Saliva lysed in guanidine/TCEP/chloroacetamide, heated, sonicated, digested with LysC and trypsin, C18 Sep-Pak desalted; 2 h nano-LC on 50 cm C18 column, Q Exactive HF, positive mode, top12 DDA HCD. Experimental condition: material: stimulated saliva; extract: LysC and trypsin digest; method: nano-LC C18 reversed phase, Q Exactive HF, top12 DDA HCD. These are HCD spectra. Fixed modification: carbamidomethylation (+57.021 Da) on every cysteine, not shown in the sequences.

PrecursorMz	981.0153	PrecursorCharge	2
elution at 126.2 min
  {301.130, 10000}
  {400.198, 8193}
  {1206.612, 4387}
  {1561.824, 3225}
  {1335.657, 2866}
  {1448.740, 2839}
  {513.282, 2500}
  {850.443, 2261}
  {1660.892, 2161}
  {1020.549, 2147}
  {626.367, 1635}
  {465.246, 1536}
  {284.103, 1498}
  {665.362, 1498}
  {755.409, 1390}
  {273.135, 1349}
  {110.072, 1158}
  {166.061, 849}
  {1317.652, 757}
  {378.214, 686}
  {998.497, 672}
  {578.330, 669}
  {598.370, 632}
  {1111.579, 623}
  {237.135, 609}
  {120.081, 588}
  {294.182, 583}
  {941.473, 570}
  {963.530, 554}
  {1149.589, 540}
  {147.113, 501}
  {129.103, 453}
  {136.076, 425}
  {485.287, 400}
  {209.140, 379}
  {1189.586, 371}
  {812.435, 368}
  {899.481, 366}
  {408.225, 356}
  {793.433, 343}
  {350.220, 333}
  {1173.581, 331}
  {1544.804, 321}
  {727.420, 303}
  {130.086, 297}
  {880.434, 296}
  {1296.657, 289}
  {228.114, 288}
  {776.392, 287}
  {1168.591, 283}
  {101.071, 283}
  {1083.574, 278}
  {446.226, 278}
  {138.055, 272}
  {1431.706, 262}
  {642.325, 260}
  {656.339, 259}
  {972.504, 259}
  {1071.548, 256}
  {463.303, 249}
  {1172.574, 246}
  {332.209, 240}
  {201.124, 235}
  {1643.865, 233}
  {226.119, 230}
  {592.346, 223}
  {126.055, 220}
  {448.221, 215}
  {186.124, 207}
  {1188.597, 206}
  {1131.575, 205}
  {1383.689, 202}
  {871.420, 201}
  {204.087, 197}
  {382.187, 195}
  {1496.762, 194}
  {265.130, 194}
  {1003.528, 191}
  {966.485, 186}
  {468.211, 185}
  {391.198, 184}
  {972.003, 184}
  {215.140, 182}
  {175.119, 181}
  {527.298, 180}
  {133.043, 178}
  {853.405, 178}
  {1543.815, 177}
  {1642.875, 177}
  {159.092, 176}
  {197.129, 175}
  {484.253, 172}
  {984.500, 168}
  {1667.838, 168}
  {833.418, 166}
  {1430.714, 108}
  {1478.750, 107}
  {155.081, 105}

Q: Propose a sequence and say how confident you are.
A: YHVLLEGEGLGQSLGNFK
Confidence: 99%

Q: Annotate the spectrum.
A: b2 at 301.13 | b3 at 400.20 | y12 at 1206.61 | y15 at 1561.82 | y13 at 1335.66 | y14 at 1448.74 | b4 at 513.28 | y8 at 850.44 | y16 at 1660.89 | y10 at 1020.55 | b5 at 626.37 | y4 at 465.25 | y6 at 665.36 | b6 at 755.41 | a2 at 273.14 | imm H at 110.07 | y13-H2O at 1317.65 | b9 at 998.50 | y5 at 578.33 | a5 at 598.37 | b10 at 1111.58 | int(HV) at 237.14 | imm F at 120.08 | y2 at 294.18 | b8 at 941.47 | y9 at 963.53 | y11 at 1149.59 | y1 at 147.11 | y1-H2O at 129.10 | imm Y at 136.08 | a4 at 485.29 | int(HV-CO) at 209.14 | y12-NH3 at 1189.59 | b7 at 812.44 | y17^2+ at 899.48 | y3 at 408.23 | int(HVL) at 350.22 | y15-NH3 at 1544.80 | a6 at 727.42 | y1-NH3 at 130.09 | b12 at 1296.66 | y7-NH3 at 776.39 | b11 at 1168.59 | imm Q at 101.07 | y14-NH3 at 1431.71 | p-NH3^2+ at 972.50 | int(HVLL) at 463.30 | int(SL) at 201.12 | y16-NH3 at 1643.87 | y4-NH3 at 448.22 | y12-H2O at 1188.60 | y11-H2O at 1131.58 | b13 at 1383.69 | b3-H2O at 382.19 | y10-NH3 at 1003.53 | y3-NH3 at 391.20 | p-H2O^2+ at 972.00 | y15-H2O at 1543.82 | y16-H2O at 1642.88 | b16 at 1667.84 | y8-NH3 at 833.42